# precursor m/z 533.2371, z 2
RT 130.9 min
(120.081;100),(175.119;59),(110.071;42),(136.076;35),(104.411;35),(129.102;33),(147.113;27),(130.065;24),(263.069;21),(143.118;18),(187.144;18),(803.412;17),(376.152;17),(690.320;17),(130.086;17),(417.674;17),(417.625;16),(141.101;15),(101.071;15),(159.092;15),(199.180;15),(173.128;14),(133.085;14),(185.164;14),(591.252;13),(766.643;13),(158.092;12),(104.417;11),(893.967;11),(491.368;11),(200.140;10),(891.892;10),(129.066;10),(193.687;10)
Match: M[Oxidation]DLVDWDR (confident, 99%)
Modified residues: oxidation on M1 | Molecular formula: C45H68N12O16S | Theoretical neutral mass: 1064.4597 Da | Matched intensity: 21% | Bonds covered: 4 of 7 | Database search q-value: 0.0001 | Residues the ladder does not order: M1-D2, D5-D7
Peak labels:
175.119 → y1
591.252 → y4
690.320 → y5
263.069 → b2
376.152 → b3
158.092 → y1-NH3
159.092 → imm. W

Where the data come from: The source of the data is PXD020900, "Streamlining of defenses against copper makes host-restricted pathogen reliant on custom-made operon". organism=Bordetella bronchiseptica. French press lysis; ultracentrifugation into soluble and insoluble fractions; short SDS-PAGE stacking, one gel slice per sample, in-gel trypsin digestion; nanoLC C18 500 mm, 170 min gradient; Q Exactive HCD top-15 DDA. Recorded for this sample: material: cells; medium: Stainer-Scholte medium. Proteins were cut into peptides with trypsin. Instrument for these spectra: Q Exactive.